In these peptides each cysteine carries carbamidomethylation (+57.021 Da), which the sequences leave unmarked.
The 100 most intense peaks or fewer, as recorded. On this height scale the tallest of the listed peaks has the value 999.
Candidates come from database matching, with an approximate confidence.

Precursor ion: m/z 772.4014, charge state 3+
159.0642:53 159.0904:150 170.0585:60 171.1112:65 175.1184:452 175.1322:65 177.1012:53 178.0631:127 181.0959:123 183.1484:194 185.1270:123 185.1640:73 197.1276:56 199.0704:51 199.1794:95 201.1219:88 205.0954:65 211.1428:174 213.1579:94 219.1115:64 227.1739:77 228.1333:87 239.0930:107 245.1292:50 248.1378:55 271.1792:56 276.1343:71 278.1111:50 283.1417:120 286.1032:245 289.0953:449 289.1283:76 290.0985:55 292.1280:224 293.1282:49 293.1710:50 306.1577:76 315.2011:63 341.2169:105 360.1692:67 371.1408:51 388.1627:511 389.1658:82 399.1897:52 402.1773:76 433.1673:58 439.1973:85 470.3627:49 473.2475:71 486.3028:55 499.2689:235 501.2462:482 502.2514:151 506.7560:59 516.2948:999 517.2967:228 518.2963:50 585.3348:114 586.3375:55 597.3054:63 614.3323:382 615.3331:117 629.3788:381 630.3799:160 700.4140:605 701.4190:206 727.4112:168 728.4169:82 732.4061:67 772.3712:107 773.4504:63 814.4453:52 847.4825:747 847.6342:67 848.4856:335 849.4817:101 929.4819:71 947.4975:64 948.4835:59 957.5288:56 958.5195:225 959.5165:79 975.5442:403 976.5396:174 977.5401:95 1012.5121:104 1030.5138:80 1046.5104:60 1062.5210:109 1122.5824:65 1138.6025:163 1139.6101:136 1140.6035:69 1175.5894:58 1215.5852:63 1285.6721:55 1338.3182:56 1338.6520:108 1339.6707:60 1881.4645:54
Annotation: 175.1184 = y1 | 306.1577 = y2 | 516.2948 = y4 | 629.3788 = y5 | 700.4140 = y6 | 847.4825 = y7 | 975.5442 = y8 | 1138.6025 = y9 | 1285.6721 = y10 | 289.0953 = b2 | 388.1627 = b3 | 501.2462 = b4 | 614.3323 = b5 | 727.4112 = b6 | 814.4453 = b7 | 929.4819 = b8 | 1030.5138 = b9 | 289.1283 = y2-NH3 | 499.2689 = y4-NH3 | 958.5195 = y8-NH3 | 371.1408 = b3-NH3 | 597.3054 = b5-NH3 | 1012.5121 = b9-H2O | 360.1692 = a3 | 586.3375 = a5 | 183.1484 = LP-CO internal | 185.1270 = AL internal | 185.1640 = VI-CO internal | 199.1794 = II-CO internal | 201.1219 = LS internal | 211.1428 = LP internal | 213.1579 = VI internal | 219.1115 = FA internal | 227.1739 = II internal | 228.1333 = QV internal | 245.1292 = LM internal | 248.1378 = QF-CO internal | 276.1343 = QF internal | 292.1280 = YQ internal | 341.2169 = QVI internal | 439.1973 = FYQ internal | 290.0985 = b2 isotope | 293.1282 = YQ internal isotope | 389.1658 = b3 isotope | 502.2514 = b4 isotope | 517.2967 = y4 isotope | 518.2963 = y4 2nd isotope | 615.3331 = b5 isotope | 630.3799 = y5 isotope | 701.4190 = y6 isotope | 728.4169 = b6 isotope | 848.4856 = y7 isotope | 849.4817 = y7 2nd isotope | 959.5165 = y8-NH3 isotope | 976.5396 = y8 isotope | 977.5401 = y8 2nd isotope | 1139.6101 = y9 isotope | 1140.6035 = y9 2nd isotope
Candidates, best first: {"CQVIILSDTFYQFALPLMR": "99%"}
Formula: C107H167N25O28S2
Calculated monoisotopic mass: 2314.1854 Da
Share of listed intensity explained: 77%
From protein: phosphoserine phosphatase (thrH, A0A0K2GIK2)
Protein's organism: Nitrospira moscoviensis
Precursor neutral mass: 2314.182 Da
Order not shown by the fragments: C1-Q2, P16-L17

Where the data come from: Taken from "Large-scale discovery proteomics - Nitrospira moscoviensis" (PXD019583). Sample organism: Nitrospira moscoviensis. Recorded for this sample: run type: fraction series; strain: M-1; genome: NZ_CP011801.1; material: cells; medium: NOB mineral salts medium with nitrite; setting: membrane bioreactor, steady state; extract: soluble protein fraction, high pH reversed-phase fractionated; fraction: high pH fraction 8. Proteins were digested with trypsin. The data come from Q Exactive.